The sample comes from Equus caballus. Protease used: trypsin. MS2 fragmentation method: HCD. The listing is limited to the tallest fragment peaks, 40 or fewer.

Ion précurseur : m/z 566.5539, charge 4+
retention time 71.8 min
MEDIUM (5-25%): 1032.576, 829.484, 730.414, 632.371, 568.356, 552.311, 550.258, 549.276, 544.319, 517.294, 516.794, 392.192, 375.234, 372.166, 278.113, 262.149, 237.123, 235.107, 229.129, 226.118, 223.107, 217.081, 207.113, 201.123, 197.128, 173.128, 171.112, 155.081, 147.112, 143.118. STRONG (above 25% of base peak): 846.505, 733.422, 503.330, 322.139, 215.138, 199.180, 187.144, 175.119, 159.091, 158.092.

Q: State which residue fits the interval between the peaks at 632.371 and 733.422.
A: The gap equals 101.051 and corresponds to threonine (T), which has a residue mass of 101.048.

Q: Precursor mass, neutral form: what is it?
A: With 1.00728 as the proton mass, (m/z − 1.00728) × 4 = 2262.186 Da.

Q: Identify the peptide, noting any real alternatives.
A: LARLNNGGSYNAWITEKLSR (secure, 99%)

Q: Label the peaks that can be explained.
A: 158.092 y1-17, 159.091 imm(W), 173.128 internal LS-28, 175.119 y1, 187.144 internal IT-28, 197.128 internal IT-18, 201.123 internal LS, 215.138 internal IT, 262.149 y2, 278.113 internal YN, 372.166 internal NAW, 375.234 y3, 503.330 y4, 516.794 y8^2, 517.294 y8^2 iso1, 552.311 y9^2, 568.356 b5, 632.371 y5, 733.422 y6, 829.484 y7-17, 846.505 y7, 1032.576 y8

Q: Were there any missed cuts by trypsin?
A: Total missed: 2 (after R3 and K17).